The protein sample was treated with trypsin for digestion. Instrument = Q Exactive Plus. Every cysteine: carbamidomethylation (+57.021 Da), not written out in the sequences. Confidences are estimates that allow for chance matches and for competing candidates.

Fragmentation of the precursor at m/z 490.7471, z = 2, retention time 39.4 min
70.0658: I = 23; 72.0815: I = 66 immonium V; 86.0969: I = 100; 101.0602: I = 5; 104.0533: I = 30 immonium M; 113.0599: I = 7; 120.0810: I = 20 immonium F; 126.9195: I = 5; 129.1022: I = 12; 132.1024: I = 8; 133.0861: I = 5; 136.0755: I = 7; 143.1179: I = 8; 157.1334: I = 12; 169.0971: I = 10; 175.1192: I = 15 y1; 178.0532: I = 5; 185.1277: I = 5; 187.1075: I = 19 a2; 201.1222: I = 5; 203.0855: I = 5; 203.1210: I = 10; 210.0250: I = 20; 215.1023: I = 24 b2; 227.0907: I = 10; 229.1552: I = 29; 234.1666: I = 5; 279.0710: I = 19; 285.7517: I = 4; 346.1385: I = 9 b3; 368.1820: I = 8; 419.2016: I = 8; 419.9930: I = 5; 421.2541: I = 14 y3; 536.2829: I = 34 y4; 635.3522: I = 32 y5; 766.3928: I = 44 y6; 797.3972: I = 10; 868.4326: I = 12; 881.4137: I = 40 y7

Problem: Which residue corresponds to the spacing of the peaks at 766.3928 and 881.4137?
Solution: A residue mass of 115.0269, that of aspartate (D), matches the observed gap of 115.0209.

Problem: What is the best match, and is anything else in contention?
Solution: VDMVDVFR - 99%